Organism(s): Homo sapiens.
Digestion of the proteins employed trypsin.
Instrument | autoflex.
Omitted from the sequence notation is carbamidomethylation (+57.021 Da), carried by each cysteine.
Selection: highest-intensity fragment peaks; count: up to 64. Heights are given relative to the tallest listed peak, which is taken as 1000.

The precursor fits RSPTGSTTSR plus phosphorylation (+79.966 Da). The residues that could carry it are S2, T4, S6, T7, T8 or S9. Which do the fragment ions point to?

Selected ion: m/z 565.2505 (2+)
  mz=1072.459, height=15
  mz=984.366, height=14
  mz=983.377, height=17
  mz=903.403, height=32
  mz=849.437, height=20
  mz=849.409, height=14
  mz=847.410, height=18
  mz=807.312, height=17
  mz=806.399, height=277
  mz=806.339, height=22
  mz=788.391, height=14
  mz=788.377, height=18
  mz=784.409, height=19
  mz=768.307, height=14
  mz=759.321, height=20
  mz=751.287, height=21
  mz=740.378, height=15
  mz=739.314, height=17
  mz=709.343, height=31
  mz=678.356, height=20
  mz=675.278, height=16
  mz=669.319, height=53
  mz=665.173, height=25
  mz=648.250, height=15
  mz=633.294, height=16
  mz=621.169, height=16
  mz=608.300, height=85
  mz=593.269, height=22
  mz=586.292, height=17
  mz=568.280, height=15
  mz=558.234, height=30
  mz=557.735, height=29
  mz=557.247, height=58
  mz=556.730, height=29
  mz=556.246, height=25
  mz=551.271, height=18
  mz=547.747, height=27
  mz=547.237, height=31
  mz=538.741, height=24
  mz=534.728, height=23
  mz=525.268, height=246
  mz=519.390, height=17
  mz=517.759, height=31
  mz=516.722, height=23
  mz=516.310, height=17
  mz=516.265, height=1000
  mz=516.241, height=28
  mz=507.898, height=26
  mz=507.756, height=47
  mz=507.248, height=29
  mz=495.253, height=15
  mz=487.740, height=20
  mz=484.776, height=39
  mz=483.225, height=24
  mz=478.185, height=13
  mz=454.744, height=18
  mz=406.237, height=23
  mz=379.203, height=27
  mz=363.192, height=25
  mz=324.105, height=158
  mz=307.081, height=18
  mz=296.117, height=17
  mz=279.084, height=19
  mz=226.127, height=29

A fit to b(2) at 324.105, y(7) at 709.343 and y(8) at 806.399 is obtained with S2 and not with T4. S2, not S6, is consistent with b(2) at 324.105, y(6) at 608.300 and y(8) at 806.399. On the basis of b(2) at 324.105, y(6) at 608.300 and y(8) at 806.399, the site that fits is S2, not T7. With the modification at S2, the peptide reads RS[Phospho]PTGSTTSR.

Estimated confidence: very high
Interpreted peaks: 226.127: b(2)-98, 296.117: a(2), 307.081: b(2)-17, 324.105: b(2), 363.192: y(3), 516.265: precursor-98(2+), 551.271: y(5), 556.246: precursor-18(2+), 556.730: precursor-17(2+), 568.280: b(6)-98, 608.300: y(6), 648.250: b(6)-18, 669.319: b(7)-98, 709.343: y(7), 788.391: y(8)-18, 806.399: y(8)